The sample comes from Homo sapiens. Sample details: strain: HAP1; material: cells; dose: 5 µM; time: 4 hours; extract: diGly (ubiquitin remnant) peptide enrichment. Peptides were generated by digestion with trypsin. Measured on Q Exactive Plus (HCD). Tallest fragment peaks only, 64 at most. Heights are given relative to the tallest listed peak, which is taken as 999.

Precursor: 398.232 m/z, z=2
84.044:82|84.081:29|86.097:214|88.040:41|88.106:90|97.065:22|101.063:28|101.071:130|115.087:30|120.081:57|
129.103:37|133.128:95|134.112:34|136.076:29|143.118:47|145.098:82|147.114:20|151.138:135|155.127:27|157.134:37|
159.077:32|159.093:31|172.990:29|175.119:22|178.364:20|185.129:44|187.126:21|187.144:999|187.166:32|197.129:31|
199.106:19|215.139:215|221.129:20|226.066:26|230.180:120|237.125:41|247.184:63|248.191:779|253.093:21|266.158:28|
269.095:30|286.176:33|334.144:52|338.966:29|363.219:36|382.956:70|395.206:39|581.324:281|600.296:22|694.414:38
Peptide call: TLAFDPK[Label:2H(4)] (confidence 0.99)
Modifications: a SILAC label on K7 | Molecular formula: C37H54[2H]4N8O11 | Monoisotopic mass: 794.4476 Da | Matched intensity: 71% | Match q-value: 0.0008 | Protein match: Bifunctional heparan sulfate N-deacetylase/N-sulfotransferase 1 (NDST1, P52848) | Neutral mass: 794.449 Da
Annotated peaks: 151.138 y1 +K[Label:2H(4)], 248.191 y2 +P, 363.219 y3 +D, 581.324 y5 +AF, 694.414 y6 +L, 215.139 b2 +TL, 286.176 b3 +A, 133.128 y1-H2O, 134.112 y1-NH3, 230.180 y2-H2O, 197.129 b2-H2O, 187.144 a2, 157.134 LA-CO internal, 185.129 LA internal, 86.097 Imm-L/I, 88.040 Imm-D, 120.081 Imm-F